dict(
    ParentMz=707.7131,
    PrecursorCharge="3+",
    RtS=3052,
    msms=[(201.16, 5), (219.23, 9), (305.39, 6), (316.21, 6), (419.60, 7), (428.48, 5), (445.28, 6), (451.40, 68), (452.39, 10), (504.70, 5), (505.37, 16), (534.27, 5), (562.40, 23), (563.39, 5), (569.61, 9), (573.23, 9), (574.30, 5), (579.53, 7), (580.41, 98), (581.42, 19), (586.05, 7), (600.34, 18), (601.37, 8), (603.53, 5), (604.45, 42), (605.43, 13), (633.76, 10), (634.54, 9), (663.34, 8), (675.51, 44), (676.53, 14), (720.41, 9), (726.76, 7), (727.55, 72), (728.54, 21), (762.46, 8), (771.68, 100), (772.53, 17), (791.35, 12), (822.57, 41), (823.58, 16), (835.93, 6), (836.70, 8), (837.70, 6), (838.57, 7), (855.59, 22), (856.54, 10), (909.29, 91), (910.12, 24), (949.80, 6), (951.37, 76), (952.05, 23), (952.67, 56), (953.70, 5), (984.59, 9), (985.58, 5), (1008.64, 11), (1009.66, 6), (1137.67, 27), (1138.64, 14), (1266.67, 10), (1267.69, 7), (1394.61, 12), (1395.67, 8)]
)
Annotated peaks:
b11^2+ 771.68
y2 580.41
y3 727.55
y1 451.40
b4 675.51
b3 604.45
b5 822.57
b8 1137.67
y2-H2O 562.40
y4 855.59
y3 isotope 728.54
y2 isotope 581.42
b5 isotope 823.58
b2 505.37
b8 isotope 1138.64
b4 isotope 676.53
b3 isotope 605.43
b7 1008.64
b9 1266.67
y1 isotope 452.39
y4 isotope 856.54
b9^2+ 633.76
y5 984.59
b8^2+ 569.61
b11-H2O^2+ 762.46
y4-NH3 838.57
b9 isotope 1267.69
y7^2+ 586.05
b7 isotope 1009.66
b12^2+ 835.93
y5 isotope 985.58
b7^2+ 504.70
y4^2+ 428.48
Best hit: (itraq8)-SLVAFEGEEQFEK(itraq8), 0.99
Formula: C82[13C]14H149N21[15N]2O30
Monoisotopic mass: 2120.1251 Da
Error: -3.6 ppm
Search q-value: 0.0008
Measured neutral mass: 2120.117 Da
Order not shown by the fragments: S1-L2

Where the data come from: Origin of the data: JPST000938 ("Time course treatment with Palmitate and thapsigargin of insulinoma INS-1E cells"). This sample is of Rattus rattus origin. For digestion, trypsin was used. Tandem mass spectra were obtained on LTQ Orbitrap Velos by means of CID fragmentation. Fragment m/z values are accurate only to about 0.5.